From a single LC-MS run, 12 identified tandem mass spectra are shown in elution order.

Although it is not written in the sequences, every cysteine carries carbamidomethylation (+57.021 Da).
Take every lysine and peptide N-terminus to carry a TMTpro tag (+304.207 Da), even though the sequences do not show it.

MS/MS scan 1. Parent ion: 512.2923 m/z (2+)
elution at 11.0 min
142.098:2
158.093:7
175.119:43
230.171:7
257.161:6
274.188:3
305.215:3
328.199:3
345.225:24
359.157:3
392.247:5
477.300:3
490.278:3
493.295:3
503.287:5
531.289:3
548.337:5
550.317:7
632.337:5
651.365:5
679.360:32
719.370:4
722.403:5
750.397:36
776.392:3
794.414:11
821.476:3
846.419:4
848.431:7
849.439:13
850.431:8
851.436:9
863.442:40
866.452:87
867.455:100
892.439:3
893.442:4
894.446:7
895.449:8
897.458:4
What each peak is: y1-NH3+ at 158.09, y1+ at 175.12, y2-NH3+ at 257.16, y2+ at 274.19, intact tag at 305.22, y3-NH3+ at 328.20, y3+ at 345.23, int. TGEA at 359.16, b1+ at 392.25, b2+ at 493.30, precursor-H2O++ at 503.29, y5+ at 531.29, b3+ at 550.32, y6+ at 632.34, a4+ at 651.37, b4+ at 679.36, a5+ at 722.40, b5+ at 750.40
Ranked matches:
- STGEAVR - very high, 99%
Elemental formula: C36[13C]7H75N11[15N]2O15
Calculated monoisotopic mass: 1022.5681 Da
Matched intensity: 37%
Source protein: T-complex protein 1 subunit alpha (Tcp1, P11983)
Protein positions: 12-18
Observed mass: 1022.570 Da

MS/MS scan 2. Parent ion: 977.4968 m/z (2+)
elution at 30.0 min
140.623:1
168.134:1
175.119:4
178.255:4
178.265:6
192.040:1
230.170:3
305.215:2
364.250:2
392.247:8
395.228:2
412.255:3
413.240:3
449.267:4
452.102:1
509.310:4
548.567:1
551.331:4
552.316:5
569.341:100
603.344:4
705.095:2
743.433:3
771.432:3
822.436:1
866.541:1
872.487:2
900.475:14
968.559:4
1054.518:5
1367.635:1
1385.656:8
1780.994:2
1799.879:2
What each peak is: y1+ at 175.12, intact tag at 305.22, a1+ at 364.25, b1+ at 392.25, int. PPLS at 395.23, b2+ at 449.27, y5-H2O+ at 551.33, y5-NH3+ at 552.32, y5+ at 569.34, b4+ at 603.34, a6+ at 743.43, b6+ at 771.43, b7+ at 900.48, y10+ at 1054.52, b12-H2O+ at 1367.64, b12+ at 1385.66
Ranked matches:
- SGPGPAEPGSEDPPLSR - high, 90%
Elemental formula: C77[13C]7H133N21[15N]2O30
Calculated monoisotopic mass: 1952.9764 Da
Matched intensity: 80%
Source protein: Egl nine homolog 1 (Egln1, Q91YE3)
Protein positions: 114-130
Observed mass: 1952.979 Da

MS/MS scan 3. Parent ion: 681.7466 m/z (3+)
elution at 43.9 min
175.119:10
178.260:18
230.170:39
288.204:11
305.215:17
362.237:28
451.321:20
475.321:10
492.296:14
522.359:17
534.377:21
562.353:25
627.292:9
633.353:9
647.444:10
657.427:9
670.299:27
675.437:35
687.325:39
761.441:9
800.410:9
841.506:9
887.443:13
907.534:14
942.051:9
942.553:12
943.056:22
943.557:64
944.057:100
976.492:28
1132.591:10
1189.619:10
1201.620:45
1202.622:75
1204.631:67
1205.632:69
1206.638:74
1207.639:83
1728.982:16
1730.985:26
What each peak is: intact tag at 305.22, b1+ at 362.24, y1+ at 451.32, y2+ at 522.36, y4++ at 534.38, b4+ at 633.35, b9++ at 761.44, y10++ at 841.51, b7+ at 976.49
Ranked matches:
- GPSSVEDIKAK - high, 90%
Elemental formula: C72[13C]21H158N16[15N]6O27
Calculated monoisotopic mass: 2042.2193 Da
Matched intensity: 14%
Source protein: Nucleophosmin (Npm1, Q61937)
Protein positions: 238-248
Observed mass: 2042.218 Da
Further peaks fit a co-eluting peptide: GLSLPPACSR (2+, m/z 681.38): y1+ at 175.12, b2+ at 475.32, b3+ at 562.35, b4+ at 675.44, y6+ at 687.33, y7+ at 800.41, y8+ at 887.44

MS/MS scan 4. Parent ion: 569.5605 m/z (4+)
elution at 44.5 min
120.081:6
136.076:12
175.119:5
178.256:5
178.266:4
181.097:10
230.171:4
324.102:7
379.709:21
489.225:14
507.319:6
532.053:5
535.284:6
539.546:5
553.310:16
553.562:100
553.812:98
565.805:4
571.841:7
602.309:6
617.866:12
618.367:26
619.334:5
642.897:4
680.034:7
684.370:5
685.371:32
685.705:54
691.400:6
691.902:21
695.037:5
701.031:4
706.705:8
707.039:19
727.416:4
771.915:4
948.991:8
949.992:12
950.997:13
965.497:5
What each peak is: immonium F at 120.08, y1+ at 175.12, y6++ at 379.71, y4+ at 489.23, b3++ at 507.32, precursor-CH4SO++++ at 553.56, precursor-CH4SO++++ isotope at 553.81, b4++ at 571.84, y5+ at 602.31
Ranked matches:
- FEKEM[Oxidation]IDRIPCGR - high, 90%
Elemental formula: C86[13C]14H165N23[15N]4O28S2
Calculated monoisotopic mass: 2274.2110 Da
Matched intensity: 44%
Source protein: 2,4-dienoyl-CoA reductase [(3E)-enoyl-CoA-producing], mitochondrial (Decr1, Q9CQ62)
Protein positions: 258-270
Observed mass: 2274.213 Da

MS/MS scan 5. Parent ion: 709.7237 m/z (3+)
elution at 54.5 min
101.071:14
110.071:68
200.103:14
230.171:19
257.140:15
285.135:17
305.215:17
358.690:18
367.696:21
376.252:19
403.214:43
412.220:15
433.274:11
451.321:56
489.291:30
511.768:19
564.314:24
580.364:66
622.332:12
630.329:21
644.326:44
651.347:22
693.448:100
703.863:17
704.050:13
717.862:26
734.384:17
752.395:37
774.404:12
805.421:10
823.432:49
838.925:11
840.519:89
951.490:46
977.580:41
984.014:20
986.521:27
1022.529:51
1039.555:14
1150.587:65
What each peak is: immonium Q at 101.07, immonium H at 110.07, int. AQ at 200.10, int. HF-CO at 257.14, int. HF at 285.14, intact tag at 305.22, b1+ at 376.25, b2+ at 433.27, y1+ at 451.32, y5++ at 489.29, b3+ at 564.31, y2+ at 580.36, b10++ at 644.33, b4+ at 651.35, y3+ at 693.45, precursor-NH3+++ at 704.05, b11++ at 717.86, b5-H2O+ at 734.38, b5+ at 752.40, b12++ at 774.40, b6-H2O+ at 805.42, b6+ at 823.43, b13++ at 838.93, y4+ at 840.52, b7+ at 951.49, y5+ at 977.58, b8+ at 1022.53, b9+ at 1150.59
Ranked matches:
- AGMSTAQAQHFLEK - very high, 99%
Elemental formula: C81[13C]14H153N21[15N]4O27S
Calculated monoisotopic mass: 2126.1440 Da
Matched intensity: 80%
Source protein: Glutathione S-transferase kappa 1 (Gstk1, Q9DCM2)
Protein positions: 145-158
Observed mass: 2126.149 Da

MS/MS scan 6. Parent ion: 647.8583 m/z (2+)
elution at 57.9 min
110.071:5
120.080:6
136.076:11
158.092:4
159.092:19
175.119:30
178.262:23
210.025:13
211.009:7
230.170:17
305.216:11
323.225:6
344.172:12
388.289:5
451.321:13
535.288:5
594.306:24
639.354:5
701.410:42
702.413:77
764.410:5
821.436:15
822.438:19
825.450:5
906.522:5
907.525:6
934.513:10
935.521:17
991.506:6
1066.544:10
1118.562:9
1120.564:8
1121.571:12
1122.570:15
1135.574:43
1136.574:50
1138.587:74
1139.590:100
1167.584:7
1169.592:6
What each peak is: y1-NH3+ at 158.09, immonium W at 159.09, y1+ at 175.12, intact tag at 305.22, y2-NH3+ at 344.17, b3+ at 594.31, y6+ at 701.41, b5+ at 764.41, b6+ at 821.44, a7+ at 906.52, b7+ at 934.51
Ranked matches:
- SSDLGGLWR - very high, 99%
Elemental formula: C51[13C]7H92N14[15N]2O17
Calculated monoisotopic mass: 1293.7002 Da
Matched intensity: 23%
Source protein: Flavin-containing monooxygenase 1 (Fmo1, P50285)
Protein positions: 34-42
Observed mass: 1293.702 Da

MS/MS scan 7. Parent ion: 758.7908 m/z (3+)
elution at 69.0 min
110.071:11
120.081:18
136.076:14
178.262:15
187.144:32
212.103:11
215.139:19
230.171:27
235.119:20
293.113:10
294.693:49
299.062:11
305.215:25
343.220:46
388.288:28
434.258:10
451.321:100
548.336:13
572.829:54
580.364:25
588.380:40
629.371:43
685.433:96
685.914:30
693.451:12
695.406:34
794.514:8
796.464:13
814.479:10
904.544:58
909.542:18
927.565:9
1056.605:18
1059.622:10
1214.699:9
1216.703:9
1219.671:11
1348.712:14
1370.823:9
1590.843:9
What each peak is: immonium Y at 136.08, intact tag at 305.22, b1+ at 434.26, y1+ at 451.32, b4++ at 572.83, y2+ at 580.36, b5++ at 629.37, b6++ at 685.91, y3+ at 693.45, y5+ at 904.54, b6+ at 1370.82
Ranked matches:
- EYKDIIPNIEK - very high, 99%
Elemental formula: C86[13C]21H175N17[15N]6O29
Calculated monoisotopic mass: 2273.3453 Da
Matched intensity: 38%
Source protein: Small ribosomal subunit protein uS15m (Mrps15, Q9DC71)
Protein positions: 75-85
Observed mass: 2273.351 Da

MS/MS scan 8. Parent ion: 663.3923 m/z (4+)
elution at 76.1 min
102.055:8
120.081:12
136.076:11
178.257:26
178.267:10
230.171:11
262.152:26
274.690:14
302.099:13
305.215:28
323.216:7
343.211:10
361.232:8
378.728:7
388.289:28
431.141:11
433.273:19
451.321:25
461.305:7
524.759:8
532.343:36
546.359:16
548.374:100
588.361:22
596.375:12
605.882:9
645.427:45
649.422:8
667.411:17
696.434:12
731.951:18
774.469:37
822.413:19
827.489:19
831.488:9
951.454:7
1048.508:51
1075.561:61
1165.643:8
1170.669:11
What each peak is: immonium E at 102.06, immonium F at 120.08, immonium Y at 136.08, y2++ at 274.69, int. GED at 302.10, intact tag at 305.22, int. EGED at 431.14, b1+ at 433.27, y1+ at 451.32, b2+ at 532.34, y2+ at 548.37, int. YK at 596.38, b3+ at 645.43, y3+ at 649.42, int. AYK at 667.41, y6++ at 696.43, y7++ at 731.95, b4+ at 774.47, b5+ at 831.49, b7+ at 1075.56
Ranked matches:
- QVLEGEDIAYKFTPK - high, 90%
Elemental formula: C104[13C]21H199N21[15N]6O34
Calculated monoisotopic mass: 2649.5199 Da
Matched intensity: 62%
Source protein: Lamin-B2 (Lmnb2, P21619)
Protein positions: 482-496
Observed mass: 2649.540 Da

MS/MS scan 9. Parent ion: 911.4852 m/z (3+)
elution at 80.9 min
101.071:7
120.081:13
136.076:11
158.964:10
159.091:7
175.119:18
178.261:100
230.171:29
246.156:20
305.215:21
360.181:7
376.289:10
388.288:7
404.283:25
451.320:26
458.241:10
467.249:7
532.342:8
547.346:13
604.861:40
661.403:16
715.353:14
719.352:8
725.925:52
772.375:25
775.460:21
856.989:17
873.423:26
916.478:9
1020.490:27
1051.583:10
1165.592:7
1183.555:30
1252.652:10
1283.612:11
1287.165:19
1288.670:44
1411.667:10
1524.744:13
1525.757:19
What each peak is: immonium Q at 101.07, immonium F at 120.08, immonium Y at 136.08, immonium W at 159.09, y1+ at 175.12, y2+ at 246.16, intact tag at 305.22, a1+ at 376.29, b1+ at 404.28, b2+ at 532.34, b4++ at 547.35, b5++ at 604.86, b6++ at 661.40, y6+ at 715.35, b7++ at 725.93, y7+ at 772.38, b8++ at 775.46, b9++ at 856.99, y8+ at 873.42, y9+ at 1020.49, y10+ at 1183.56, y12+ at 1411.67, y13+ at 1524.74, y13+ isotope at 1525.76
Ranked matches:
- VQKEDIEVYFTGPGWEAR - high, 90%
Elemental formula: C113[13C]14H192N26[15N]4O36
Calculated monoisotopic mass: 2731.4467 Da
Matched intensity: 60%
Source protein: Transcription factor p65 (Rela, Q04207)
Protein positions: 219-236
Observed mass: 2731.434 Da

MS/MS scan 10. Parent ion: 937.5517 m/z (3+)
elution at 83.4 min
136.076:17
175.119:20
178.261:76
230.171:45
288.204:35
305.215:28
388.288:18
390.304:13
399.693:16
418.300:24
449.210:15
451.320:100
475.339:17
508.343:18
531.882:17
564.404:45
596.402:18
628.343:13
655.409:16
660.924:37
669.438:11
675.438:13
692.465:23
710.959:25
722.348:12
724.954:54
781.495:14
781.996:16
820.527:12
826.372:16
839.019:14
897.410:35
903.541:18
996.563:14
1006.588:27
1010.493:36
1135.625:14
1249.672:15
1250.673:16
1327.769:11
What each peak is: intact tag at 305.22, a1+ at 390.30, b1+ at 418.30, y1+ at 451.32, b3++ at 475.34, b4++ at 531.88, y2+ at 564.40, b5++ at 596.40, b6++ at 660.92, y3-NH3+ at 675.44, y3+ at 692.47, b7++ at 724.95, b8++ at 781.50, b8++ isotope at 782.00, y4+ at 820.53, y6+ at 1006.59, y7+ at 1135.63, y8+ at 1249.67, y8+ isotope at 1250.67
Ranked matches:
- IKVLEEQINEGEQQLK - very high, 99%
Elemental formula: C106[13C]21H215N25[15N]6O38
Calculated monoisotopic mass: 2809.6371 Da
Matched intensity: 51%
Observed mass: 2809.633 Da

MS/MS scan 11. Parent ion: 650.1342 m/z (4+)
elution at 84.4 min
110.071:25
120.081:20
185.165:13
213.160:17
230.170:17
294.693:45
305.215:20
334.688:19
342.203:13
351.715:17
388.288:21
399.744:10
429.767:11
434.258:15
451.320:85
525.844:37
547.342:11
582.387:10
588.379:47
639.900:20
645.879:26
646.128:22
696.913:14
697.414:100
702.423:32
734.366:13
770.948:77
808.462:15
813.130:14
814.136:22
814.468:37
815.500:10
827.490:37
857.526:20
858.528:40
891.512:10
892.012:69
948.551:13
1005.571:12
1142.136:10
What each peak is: immonium H at 110.07, immonium F at 120.08, y2++ at 294.69, intact tag at 305.22, y3++ at 351.72, y4-NH3++ at 399.74, b1+ at 434.26, y1+ at 451.32, b4++ at 525.84, b2+ at 547.34, b5++ at 582.39, y2+ at 588.38, b6++ at 639.90, precursor-NH3++++ at 645.88, precursor-NH3++++ isotope at 646.13, b7++ at 697.41, y3+ at 702.42, b8++ at 770.95, y4+ at 815.50, b9++ at 827.49, b10++ at 892.01, b11++ at 948.55, b12++ at 1005.57
Ranked matches:
- EIAKLDDFLELNHK - very high, 99%
Elemental formula: C100[13C]21H196N22[15N]6O33
Calculated monoisotopic mass: 2596.5046 Da
Matched intensity: 71%
Source protein: Ubiquitin-like domain-containing CTD phosphatase 1 (Ublcp1, Q8BGR9)
Protein positions: 293-306
Observed mass: 2596.508 Da

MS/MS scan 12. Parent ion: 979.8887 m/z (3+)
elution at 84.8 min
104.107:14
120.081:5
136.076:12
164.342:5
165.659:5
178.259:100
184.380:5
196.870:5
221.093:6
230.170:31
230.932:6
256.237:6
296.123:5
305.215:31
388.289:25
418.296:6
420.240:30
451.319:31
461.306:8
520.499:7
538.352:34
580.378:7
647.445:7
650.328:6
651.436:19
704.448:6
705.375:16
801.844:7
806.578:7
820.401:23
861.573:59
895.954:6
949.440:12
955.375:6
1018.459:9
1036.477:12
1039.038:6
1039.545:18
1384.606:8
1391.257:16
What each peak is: immonium F at 120.08, immonium Y at 136.08, int. YG at 221.09, intact tag at 305.22, b1+ at 420.24, y1+ at 451.32, y2+ at 538.35, int. FK at 580.38, y6++ at 647.45, y3+ at 651.44, b4+ at 705.38, b5+ at 820.40, y5+ at 861.57, b6+ at 949.44, b7-H2O+ at 1018.46, b7+ at 1036.48, b13++ at 1039.04, b10+ at 1384.61
Ranked matches:
- DGIDDESYGQIFKPIISK - very high, 99%
Elemental formula: C115[13C]21H216N24[15N]6O40
Calculated monoisotopic mass: 2936.6317 Da
Matched intensity: 52%
Source protein: Histone deacetylase 2 (Hdac2, P70288)
Protein positions: 231-248
Observed mass: 2936.644 Da

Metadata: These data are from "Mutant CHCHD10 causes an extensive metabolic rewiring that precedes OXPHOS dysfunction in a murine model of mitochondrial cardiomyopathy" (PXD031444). Species sampled: Mus musculus. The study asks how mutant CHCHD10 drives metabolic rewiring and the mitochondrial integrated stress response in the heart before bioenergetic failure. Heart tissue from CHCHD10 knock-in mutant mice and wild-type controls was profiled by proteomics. Conditions of this sample: material: heart. The digesting enzyme was trypsin. Instrument = Orbitrap Fusion Lumos; fragmentation = HCD.